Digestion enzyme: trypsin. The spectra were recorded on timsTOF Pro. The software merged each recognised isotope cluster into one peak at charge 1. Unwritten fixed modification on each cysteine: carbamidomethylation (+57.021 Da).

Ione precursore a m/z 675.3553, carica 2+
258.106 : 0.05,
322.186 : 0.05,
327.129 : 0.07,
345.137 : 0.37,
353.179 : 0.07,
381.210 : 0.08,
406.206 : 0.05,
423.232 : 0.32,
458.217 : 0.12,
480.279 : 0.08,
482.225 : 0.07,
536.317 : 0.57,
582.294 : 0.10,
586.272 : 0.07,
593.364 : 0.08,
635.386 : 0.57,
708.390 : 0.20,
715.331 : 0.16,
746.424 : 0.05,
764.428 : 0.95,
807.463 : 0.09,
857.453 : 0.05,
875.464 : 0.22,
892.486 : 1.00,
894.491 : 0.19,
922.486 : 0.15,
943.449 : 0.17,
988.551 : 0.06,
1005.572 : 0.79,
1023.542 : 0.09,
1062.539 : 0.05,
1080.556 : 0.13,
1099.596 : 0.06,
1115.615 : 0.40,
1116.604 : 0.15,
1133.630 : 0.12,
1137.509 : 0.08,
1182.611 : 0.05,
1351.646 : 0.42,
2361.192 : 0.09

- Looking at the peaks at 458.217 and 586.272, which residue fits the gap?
  The gap comes to 128.055. The residue that fits is glutamine (Q), residue mass 128.059.

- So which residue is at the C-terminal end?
  Residue: arginine (R).

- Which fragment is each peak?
  322.186,y2
423.232,y3
536.317,y4
635.386,y5
764.428,y6
892.486,y7
1005.572,y8
1133.630,y9
345.137,b3
458.217,b4
586.272,b5
715.331,b6
406.206,y3-NH3
746.424,y6-H2O
875.464,y7-NH3
988.551,y8-NH3
1115.615,y9-H2O
1116.604,y9-NH3
327.129,b3-H2O
258.106,EQ internal

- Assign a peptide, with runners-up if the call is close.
  SEQIQEVITFR
ID confidence: 99%
Runners-up: none

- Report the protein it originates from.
  Adenylyl cyclase-associated protein 1 (Cap1, P40124), residues 108 to 118.

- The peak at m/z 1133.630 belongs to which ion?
  Assignment for m/z 1133.630: y9, i.e. the last 9 residues (QIQEVITFR), charge 1+.

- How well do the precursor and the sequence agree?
  Calculation gives m/z 675.3566, hence an error of -1.9 ppm.

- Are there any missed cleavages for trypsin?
  No missed cleavages.